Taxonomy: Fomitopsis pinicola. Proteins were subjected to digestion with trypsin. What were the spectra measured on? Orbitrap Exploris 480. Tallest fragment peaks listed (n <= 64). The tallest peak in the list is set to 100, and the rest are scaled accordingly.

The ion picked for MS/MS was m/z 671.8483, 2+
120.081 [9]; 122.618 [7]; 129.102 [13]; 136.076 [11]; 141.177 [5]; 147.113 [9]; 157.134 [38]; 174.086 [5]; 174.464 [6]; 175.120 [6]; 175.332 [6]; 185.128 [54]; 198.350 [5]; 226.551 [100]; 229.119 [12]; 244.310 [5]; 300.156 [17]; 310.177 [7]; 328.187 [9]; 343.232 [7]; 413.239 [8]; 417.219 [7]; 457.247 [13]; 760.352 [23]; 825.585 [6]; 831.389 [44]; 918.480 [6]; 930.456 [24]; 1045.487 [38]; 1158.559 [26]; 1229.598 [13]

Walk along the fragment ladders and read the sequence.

The uncharged mass of the precursor at m/z 671.8483 (2+) is 1341.682 Da.

y ladder (C-terminus first), start = water + proton (19.018):
y1 147.113: +128.095 = K
y2 310.177: +163.064 = Y
y3 457.247: +147.070 = F
y(n) 760.352: +303.105 = unidentified residues
y(n) 831.389: +71.037 = A
y(n) 930.456: +99.067 = V
y(n) 1045.487: +115.031 = D
y(n) 1158.559: +113.072 = L/I
y(n) 1229.598: +71.039 = A
Last y ion to whole peptide (MH+): 113.09 = L/I

b series, read from the N-terminus, beginning at a proton (1.007):
b2 185.128: +184.121 = perhaps A + L/I (order unknown)
b4 413.239: +228.111 = perhaps D + L/I, or E + V, or M + P (order unknown)

These singly charged ions give only part of the sequence: LALDVA{303.105}FYK. L stands for leucine or isoleucine, which have the same mass.

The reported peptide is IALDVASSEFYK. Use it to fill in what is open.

SSE weighs 303.107, for the gap of 303.105.
Whole peptide: calculated 1341.682 Da, measured 1341.682.

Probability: 99%
Assignments:
ion	m/z
immonium F	120.081
y1-H2O	129.102
immonium Y	136.076
y1	147.113
a2	157.134
b2	185.128
int(LD)	229.119
int(ALD)	300.156
y2	310.177
int(LDV)	328.187
b4	413.239
y3	457.247
y6	760.352
y7	831.389
y8	930.456
y9	1045.487
y10	1158.559
y11	1229.598